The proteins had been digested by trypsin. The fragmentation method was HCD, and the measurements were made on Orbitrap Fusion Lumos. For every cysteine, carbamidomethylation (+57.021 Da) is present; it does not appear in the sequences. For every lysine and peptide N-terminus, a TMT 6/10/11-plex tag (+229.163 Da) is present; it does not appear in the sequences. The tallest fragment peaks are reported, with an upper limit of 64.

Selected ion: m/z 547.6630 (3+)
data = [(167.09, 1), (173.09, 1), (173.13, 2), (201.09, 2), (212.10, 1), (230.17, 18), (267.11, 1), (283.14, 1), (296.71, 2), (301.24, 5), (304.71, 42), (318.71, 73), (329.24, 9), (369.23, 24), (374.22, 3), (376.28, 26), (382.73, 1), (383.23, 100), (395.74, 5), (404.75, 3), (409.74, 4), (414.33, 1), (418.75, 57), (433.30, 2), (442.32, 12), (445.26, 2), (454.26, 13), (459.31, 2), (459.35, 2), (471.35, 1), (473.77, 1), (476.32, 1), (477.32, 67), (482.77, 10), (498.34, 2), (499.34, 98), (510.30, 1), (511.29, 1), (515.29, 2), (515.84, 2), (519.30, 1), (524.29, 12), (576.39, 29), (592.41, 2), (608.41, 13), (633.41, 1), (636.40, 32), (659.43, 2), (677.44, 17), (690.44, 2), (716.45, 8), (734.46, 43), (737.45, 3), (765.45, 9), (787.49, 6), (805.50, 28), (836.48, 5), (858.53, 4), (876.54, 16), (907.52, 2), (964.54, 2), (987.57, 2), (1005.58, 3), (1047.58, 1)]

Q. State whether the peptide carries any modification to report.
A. Modifications to report: none.

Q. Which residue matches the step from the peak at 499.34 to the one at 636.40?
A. The gap amounts to 137.06; the matching residue is histidine (H) at residue mass 137.06.

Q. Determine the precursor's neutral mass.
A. 1639.967 Da, i.e. (m/z − 1.00728) × 3.

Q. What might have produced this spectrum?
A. VLGHEAAGTVTK
Certainty: 0.99

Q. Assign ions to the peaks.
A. internal EA-CO (173.09) | internal EA (201.09) | cleaved tag (230.17) | internal HE (267.11) | a1 (301.24) | b4(2+) (318.71) | b1 (329.24) | b5-H2O(2+) (374.22) | y1 (376.28) | b5(2+) (383.23) | b6-H2O(2+) (409.74) | a2 (414.33) | b6(2+) (418.75) | b2 (442.32) | b7-H2O(2+) (445.26) | b7(2+) (454.26) | y2-H2O (459.31) | a3 (471.35) | b8-H2O(2+) (473.77) | y2 (477.32) | b8(2+) (482.77) | b3 (499.34) | b9-H2O(2+) (524.29) | y3 (576.39) | a4 (608.41) | b4 (636.40) | y4-H2O (659.43) | y4 (677.44) | y5-H2O (716.45) | y5 (734.46) | a5 (737.45) | b5 (765.45) | y6-H2O (787.49) | y6 (805.50) | b6 (836.48) | y7-H2O (858.53) | y7 (876.54) | b7 (907.52) | b8 (964.54) | y8-H2O (987.57) | y8 (1005.58) | b9-H2O (1047.58)

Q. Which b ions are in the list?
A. b1, b2, b3, b4, b5, b6, b7 and b8.

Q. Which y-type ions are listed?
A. y1, y2, y3, y4, y5, y6, y7 and y8.

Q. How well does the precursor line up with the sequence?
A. With a calculated m/z of 547.6627, the error comes to +0.5 ppm.

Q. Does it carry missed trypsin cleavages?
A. Zero missed sites.